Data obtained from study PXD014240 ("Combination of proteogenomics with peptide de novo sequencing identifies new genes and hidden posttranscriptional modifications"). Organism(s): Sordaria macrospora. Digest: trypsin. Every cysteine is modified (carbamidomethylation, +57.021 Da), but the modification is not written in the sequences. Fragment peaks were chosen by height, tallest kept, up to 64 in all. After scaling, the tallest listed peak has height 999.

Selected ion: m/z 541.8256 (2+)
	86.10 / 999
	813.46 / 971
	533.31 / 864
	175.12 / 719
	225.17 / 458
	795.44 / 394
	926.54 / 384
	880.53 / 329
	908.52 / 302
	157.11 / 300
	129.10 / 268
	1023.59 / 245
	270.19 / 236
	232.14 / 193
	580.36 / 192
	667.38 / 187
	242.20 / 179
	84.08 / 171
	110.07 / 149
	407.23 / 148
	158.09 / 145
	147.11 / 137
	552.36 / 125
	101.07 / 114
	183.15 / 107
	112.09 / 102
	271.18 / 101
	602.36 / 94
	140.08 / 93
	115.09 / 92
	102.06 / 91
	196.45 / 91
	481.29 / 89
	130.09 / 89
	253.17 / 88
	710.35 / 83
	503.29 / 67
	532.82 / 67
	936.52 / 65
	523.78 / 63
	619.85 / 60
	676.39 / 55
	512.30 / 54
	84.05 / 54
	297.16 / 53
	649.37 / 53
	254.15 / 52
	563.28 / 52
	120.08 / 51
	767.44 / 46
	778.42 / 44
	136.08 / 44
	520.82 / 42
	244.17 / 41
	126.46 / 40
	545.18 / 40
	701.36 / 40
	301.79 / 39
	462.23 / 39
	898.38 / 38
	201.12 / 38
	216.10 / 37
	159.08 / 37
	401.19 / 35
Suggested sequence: RIPNVSQIR
Estimated confidence: 0.99
Intensity explained: 68%
Fragment matches:
immonium Q-NH3: 84.05
immonium L/I: 86.10
immonium Q: 101.07
immonium R-NH3: 112.09
y1-H2O: 157.11
y1-NH3: 158.09
y1: 175.12
int. SQ: 216.10
b4-H2O²⁺: 232.14
a2: 242.20
b2-NH3: 253.17
b2: 270.19
y2-NH3: 271.18
y7²⁺: 407.23
b4: 481.29
y4: 503.29
parent-H2O²⁺: 532.82
parent-NH3²⁺: 533.31
a5: 552.36
b5: 580.36
y5: 602.36
b6-H2O: 649.37
b6: 667.38
b7-NH3: 778.42
b7: 795.44
y7: 813.46
b8: 908.52
y8: 926.54
Likely co-fragmented peptide: RKETGEVLFTTEGR [z=3] - y4 462.23, y5 563.28, b6 701.36, y6 710.35